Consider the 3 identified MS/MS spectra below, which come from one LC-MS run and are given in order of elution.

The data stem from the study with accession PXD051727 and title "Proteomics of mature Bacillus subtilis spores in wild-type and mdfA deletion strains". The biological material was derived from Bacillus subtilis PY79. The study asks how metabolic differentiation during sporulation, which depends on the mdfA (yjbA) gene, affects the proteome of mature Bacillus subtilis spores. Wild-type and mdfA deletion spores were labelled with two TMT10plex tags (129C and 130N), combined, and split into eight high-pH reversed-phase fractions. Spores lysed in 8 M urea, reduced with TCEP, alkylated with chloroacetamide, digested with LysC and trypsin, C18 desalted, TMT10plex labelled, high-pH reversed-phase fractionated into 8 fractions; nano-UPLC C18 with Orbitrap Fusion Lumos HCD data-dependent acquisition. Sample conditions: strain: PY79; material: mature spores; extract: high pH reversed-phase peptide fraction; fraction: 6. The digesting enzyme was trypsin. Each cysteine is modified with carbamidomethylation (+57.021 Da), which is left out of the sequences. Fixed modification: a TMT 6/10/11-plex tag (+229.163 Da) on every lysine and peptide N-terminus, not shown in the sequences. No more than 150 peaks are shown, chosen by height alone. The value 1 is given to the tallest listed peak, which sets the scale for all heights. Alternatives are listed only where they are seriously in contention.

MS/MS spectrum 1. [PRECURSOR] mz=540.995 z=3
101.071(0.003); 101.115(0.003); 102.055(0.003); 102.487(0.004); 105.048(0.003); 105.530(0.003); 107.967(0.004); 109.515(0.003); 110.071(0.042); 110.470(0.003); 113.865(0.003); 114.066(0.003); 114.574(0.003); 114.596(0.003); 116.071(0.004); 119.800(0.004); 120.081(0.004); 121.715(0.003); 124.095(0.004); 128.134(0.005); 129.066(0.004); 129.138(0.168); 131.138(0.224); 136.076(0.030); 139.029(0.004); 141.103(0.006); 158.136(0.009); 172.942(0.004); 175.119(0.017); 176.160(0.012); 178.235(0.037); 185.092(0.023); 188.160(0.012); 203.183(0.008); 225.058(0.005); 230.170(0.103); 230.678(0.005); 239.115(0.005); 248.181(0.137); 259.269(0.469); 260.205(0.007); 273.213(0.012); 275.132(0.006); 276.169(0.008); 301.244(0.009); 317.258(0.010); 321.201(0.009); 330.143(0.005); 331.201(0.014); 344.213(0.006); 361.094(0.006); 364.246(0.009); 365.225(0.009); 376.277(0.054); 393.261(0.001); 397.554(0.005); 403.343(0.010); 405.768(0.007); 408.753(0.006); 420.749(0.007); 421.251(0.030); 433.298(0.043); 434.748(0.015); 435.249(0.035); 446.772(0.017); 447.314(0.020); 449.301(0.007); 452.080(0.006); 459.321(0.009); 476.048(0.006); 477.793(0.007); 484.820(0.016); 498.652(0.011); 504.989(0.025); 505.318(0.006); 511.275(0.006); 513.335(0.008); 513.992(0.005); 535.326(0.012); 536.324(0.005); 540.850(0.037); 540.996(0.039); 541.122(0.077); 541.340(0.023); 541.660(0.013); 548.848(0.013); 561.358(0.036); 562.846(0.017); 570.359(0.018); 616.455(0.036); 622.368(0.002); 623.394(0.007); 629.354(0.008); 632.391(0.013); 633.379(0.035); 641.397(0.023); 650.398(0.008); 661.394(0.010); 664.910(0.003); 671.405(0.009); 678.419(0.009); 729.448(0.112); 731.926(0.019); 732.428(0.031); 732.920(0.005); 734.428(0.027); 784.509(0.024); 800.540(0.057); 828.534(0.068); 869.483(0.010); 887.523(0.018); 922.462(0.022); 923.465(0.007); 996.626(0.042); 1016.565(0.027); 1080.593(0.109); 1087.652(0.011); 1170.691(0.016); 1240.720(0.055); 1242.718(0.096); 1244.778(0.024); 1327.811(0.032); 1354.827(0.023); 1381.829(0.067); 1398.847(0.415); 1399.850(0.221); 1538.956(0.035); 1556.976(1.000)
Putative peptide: M[Oxidation]KGTPAQGK 0.90
PTMs: oxidation on M1
Molecular formula: C62[13C]12H128N15[15N]3O19S
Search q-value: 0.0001
Fragment matches: 376.277 y1 +K, 433.298 y2 +G, 561.358 y3 +Q, 632.391 y4 +A, 729.448 y5 +P, 365.225 y5²⁺, 887.523 y7 +GT, 1244.778 y8 +K, 446.772 b4²⁺, 828.534 b4-CH4SO, 996.626 b6-CH4SO, 535.326 precursor-NH3³⁺, 540.996 precursor³⁺, 101.071 Imm-Q, 230.170 cleaved tag, 128.134 reporter ion, 129.138 reporter ion, 131.138 reporter ion

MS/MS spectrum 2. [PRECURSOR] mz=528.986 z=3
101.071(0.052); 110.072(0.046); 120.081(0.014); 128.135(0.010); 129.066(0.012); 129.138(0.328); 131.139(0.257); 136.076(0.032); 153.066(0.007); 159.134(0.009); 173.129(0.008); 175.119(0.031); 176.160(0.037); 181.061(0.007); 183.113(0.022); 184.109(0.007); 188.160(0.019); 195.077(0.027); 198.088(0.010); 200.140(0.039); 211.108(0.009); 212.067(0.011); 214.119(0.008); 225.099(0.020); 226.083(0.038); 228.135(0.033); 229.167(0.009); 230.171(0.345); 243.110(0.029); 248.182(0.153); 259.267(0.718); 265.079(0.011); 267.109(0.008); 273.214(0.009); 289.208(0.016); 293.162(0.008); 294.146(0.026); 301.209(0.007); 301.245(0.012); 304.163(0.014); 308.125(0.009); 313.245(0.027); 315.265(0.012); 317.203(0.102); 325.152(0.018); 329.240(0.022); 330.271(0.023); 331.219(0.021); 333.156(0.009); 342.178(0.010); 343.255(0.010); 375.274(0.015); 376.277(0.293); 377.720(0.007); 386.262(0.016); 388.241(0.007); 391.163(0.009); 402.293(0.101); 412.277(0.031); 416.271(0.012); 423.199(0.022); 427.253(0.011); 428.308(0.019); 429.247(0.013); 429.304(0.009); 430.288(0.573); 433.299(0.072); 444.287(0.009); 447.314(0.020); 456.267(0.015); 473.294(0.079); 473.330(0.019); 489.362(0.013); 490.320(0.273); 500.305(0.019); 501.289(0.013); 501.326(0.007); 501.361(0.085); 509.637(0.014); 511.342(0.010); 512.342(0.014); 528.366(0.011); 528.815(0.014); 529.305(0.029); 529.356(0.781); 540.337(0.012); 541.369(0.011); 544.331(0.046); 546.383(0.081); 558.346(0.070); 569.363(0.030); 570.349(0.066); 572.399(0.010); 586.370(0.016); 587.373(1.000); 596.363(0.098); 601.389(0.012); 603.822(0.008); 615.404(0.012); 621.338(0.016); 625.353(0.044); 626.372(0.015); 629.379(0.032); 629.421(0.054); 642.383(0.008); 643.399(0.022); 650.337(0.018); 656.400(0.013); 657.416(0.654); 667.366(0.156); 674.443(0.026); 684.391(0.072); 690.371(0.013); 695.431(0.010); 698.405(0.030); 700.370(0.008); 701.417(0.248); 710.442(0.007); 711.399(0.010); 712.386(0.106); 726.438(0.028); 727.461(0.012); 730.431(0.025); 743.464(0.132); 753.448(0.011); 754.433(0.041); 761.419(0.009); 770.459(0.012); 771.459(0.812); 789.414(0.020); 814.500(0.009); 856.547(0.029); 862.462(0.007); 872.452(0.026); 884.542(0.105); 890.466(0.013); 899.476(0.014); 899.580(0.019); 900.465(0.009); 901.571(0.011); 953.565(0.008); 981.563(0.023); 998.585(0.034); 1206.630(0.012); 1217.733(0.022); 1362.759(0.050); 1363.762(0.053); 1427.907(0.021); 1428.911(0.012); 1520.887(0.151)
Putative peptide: SIVQNINPNK 0.98
PTMs: only the fixed ones
Molecular formula: C64[13C]8H123N17[15N]2O20
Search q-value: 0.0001
Fragment matches: 376.277 y1 +K, 490.320 y2 +N, 587.373 y3 +P, 701.417 y4 +N, 814.500 y5 +I, 317.203 b1 +S, 430.288 b2 +I, 657.416 b4 +VQ, 771.459 b5 +N, 884.542 b6 +I, 998.585 b7 +N, 473.294 y2-NH3, 569.363 y3-H2O, 570.349 y3-NH3, 684.391 y4-NH3, 456.267 y6-NH3²⁺, 626.372 y9-NH3²⁺, 412.277 b2-H2O, 511.342 b3-H2O, 753.448 b5-H2O, 754.433 b5-NH3, 981.563 b7-NH3, 289.208 a1, 402.293 a2, 501.361 a3, 629.421 a4, 743.464 a5, 856.547 a6, 200.140 VQ-CO internal, 228.135 VQ internal, 243.110 QN internal, 342.178 VQN internal, 101.071 Imm-Q, 230.171 cleaved tag, 128.135 reporter ion, 129.138 reporter ion, 131.139 reporter ion

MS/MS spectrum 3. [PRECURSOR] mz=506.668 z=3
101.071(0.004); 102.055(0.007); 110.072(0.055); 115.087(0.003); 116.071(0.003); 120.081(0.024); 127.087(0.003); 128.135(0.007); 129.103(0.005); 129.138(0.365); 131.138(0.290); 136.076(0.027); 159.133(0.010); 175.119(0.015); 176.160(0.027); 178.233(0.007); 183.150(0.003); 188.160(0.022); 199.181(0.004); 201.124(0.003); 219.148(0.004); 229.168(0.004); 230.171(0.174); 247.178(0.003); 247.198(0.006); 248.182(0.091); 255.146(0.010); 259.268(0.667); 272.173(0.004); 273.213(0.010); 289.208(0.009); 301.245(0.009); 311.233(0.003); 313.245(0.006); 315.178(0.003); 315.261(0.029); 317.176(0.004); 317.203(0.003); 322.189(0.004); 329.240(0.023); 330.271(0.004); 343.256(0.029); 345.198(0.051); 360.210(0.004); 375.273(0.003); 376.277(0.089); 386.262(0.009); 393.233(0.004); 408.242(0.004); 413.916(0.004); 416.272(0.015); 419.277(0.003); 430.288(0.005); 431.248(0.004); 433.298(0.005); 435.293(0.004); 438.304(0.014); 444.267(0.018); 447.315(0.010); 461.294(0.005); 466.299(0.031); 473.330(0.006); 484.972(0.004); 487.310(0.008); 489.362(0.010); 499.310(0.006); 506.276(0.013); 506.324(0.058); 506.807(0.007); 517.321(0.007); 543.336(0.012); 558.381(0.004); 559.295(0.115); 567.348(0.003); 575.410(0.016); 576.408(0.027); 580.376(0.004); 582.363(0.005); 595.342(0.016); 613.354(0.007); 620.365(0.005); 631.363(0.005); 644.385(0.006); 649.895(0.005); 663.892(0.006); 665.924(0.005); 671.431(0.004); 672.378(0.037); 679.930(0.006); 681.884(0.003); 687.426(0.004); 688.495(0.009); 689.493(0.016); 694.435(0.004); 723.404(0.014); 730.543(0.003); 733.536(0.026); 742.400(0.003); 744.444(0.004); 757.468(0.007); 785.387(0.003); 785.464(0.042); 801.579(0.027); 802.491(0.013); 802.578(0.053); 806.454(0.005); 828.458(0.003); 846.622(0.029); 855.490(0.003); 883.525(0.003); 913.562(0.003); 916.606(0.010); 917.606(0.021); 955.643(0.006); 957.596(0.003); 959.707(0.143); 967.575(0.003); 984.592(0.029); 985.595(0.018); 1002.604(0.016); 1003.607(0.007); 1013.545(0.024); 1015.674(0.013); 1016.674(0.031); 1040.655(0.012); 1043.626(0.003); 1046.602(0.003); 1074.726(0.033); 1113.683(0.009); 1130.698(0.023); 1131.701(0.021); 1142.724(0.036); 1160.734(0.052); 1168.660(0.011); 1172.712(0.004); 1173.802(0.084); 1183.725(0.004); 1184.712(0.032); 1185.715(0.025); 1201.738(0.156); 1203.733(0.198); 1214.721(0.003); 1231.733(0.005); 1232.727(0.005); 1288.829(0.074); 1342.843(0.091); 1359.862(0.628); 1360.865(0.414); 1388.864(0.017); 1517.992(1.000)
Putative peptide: DVDLLKK 0.99
PTMs: only the fixed ones
Molecular formula: C61[13C]12H127N12[15N]3O18
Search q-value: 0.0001
Fragment matches: 376.277 y1 +K, 733.536 y2 +K, 846.622 y3 +L, 959.707 y4 +L, 1074.726 y5 +D, 1173.802 y6 +V, 345.198 b1 +D, 444.267 b2 +V, 559.295 b3 +D, 672.378 b4 +L, 785.464 b5 +L, 1142.724 b6 +K, 317.203 a1, 416.272 a2, 644.385 a4, 757.468 a5, 1517.992 precursor, 230.171 cleaved tag, 128.135 reporter ion, 129.138 reporter ion, 131.138 reporter ion